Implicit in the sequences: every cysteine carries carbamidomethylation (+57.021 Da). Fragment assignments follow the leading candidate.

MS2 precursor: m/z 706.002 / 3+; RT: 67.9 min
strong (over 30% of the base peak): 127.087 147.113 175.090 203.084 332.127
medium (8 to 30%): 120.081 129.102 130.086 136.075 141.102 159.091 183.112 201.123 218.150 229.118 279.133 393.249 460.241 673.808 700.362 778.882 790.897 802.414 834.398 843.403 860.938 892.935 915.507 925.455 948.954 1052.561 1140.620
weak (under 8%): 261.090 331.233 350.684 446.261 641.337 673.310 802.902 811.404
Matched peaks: {"y(1) +K": 147.113, "y(2) +A": 218.150, "y(3) +I": 331.233, "y(4) +D": 446.261, "y(8)": 915.507, "y(9) +H": 1052.561, "y(13) 2+": 778.882, "y(14) 2+ +E": 843.403, "y(15) 2+ +V": 892.935, "b(2) +AM": 203.084, "b(3) +E": 332.127, "y(1)-H2O": 129.102, "y(1)-NH3": 130.086, "y(2)-NH3": 201.123, "y(14)-CH4SO 2+": 811.404, "y(14)-H2O 2+": 834.398, "y(15)-CH4SO 2+": 860.938, "y(16)-NH3 2+": 948.954, "a(2)": 175.090, "internal EV": 229.118, "internal ME": 261.090}
Plausible peptides: {"AMEVEM[Oxidation]EDLHLQIDDIAK": "99%"}
Modifications: oxidation on M6
Chemical formula: C89H146N22O33S2
Matched intensity: 60%
Backbone bonds with an ion: 10 of 17
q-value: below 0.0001
Order taken from the database: A1-M2, M6-L9, L11-D14

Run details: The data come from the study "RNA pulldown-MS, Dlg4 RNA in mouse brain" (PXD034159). Taxonomy: Mus musculus. Conditions of this sample: material: brain lysate; extract: RNA pulldown eluate (biotin elution). Enzyme: trypsin. Spectra were acquired on Q Exactive HF.